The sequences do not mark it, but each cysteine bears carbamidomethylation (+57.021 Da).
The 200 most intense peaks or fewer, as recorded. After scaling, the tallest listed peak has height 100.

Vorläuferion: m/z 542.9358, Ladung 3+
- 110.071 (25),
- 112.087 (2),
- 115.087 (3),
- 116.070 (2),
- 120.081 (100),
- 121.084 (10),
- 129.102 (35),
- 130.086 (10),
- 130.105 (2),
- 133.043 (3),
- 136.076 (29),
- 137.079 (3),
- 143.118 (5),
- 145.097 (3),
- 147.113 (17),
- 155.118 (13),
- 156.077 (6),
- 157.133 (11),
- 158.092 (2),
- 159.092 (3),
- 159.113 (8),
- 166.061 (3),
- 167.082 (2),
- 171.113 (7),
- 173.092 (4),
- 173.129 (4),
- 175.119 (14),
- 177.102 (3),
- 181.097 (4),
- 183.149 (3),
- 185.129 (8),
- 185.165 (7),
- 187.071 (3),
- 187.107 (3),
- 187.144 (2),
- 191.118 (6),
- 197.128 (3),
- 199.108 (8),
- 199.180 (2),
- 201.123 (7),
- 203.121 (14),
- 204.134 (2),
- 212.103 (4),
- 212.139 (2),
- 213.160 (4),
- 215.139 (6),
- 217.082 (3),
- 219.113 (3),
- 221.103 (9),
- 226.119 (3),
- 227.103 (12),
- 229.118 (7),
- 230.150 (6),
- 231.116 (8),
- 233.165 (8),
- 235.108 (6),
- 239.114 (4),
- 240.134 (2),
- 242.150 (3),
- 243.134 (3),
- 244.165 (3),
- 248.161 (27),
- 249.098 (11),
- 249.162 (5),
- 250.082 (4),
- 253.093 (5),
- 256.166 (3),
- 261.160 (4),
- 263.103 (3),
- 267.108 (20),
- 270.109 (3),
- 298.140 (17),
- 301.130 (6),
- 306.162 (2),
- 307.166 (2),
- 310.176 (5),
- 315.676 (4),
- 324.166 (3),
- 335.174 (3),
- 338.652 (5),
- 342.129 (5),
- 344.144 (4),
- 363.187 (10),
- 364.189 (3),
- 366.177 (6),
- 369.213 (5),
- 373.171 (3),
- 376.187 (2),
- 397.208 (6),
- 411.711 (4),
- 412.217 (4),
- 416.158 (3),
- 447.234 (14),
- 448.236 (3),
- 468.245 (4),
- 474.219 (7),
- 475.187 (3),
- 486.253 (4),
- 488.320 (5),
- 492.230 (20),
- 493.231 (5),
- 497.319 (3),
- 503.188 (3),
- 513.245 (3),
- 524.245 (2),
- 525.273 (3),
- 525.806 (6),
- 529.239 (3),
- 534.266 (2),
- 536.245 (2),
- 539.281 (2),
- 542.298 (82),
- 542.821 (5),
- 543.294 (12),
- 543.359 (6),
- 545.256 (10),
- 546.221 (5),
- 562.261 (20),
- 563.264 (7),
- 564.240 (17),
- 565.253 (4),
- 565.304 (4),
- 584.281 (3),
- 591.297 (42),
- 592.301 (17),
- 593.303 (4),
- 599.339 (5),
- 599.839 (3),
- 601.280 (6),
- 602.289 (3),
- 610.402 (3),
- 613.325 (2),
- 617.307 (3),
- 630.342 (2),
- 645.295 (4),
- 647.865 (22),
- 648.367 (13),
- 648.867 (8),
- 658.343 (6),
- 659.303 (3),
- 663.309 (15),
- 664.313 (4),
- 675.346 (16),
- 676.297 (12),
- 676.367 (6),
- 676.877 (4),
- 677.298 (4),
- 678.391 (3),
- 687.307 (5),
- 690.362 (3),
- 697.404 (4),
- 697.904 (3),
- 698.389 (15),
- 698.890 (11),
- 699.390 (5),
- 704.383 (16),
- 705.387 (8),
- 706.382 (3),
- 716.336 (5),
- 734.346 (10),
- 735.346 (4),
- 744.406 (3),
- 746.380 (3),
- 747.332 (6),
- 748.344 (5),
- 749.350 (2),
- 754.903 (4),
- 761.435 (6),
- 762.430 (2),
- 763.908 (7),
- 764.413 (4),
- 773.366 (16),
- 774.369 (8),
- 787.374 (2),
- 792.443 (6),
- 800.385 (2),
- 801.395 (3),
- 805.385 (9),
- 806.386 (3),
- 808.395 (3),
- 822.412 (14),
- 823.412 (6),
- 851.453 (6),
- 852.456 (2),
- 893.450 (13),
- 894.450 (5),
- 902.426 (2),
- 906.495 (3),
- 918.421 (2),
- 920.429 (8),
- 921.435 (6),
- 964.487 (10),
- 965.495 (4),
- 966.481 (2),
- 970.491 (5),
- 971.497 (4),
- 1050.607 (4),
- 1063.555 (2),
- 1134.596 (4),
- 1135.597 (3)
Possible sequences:
- EHPEAVAAFLDHYK, probability 99%
Molecular formula: C75H107N19O22
Observed mass: 1625.786 Da
Order not shown by the fragments: E1-H2, P3-E4
Peak annotations: 110.07 is immonium H, 120.08 is immonium F, 121.08 is immonium F iso1, 129.10 is y1-H2O, 130.09 is y1-NH3, 130.11 is y1-H2O iso1, 136.08 is immonium Y, 137.08 is immonium Y iso1, 147.11 is y1, 239.11 is a2, 242.15 is int(AVA), 249.10 is b2-H2O, 267.11 is b2, 298.14 is int(PEA), 310.18 is y2, 366.18 is int(LDH), 376.19 is int(FLD), 397.21 is int(PEAV), 411.71 is y6^2+, 416.16 is int(DHY), 447.23 is y3, 448.24 is y3 iso1, 468.25 is int(PEAVA), 513.25 is int(FLDH), 529.24 is int(LDHY), 536.25 is a5, 539.28 is int(PEAVAA), 562.26 is y4, 563.26 is y4 iso1, 564.24 is b5, 645.30 is b6-H2O, 663.31 is b6, 664.31 is b6 iso1, 675.35 is y5, 716.34 is b7-H2O, 734.35 is b7, 735.35 is b7 iso1, 787.37 is b8-H2O, 805.39 is b8, 806.39 is b8 iso1, 822.41 is y6, 823.41 is y6 iso1, 893.45 is y7, 894.45 is y7 iso1, 964.49 is y8, 965.50 is y8 iso1, 1063.56 is y9, 1134.60 is y10, 1135.60 is y10 iso1

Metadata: The protease here was trypsin. Mass spectrometer Orbitrap Exploris 480, fragmentation HCD.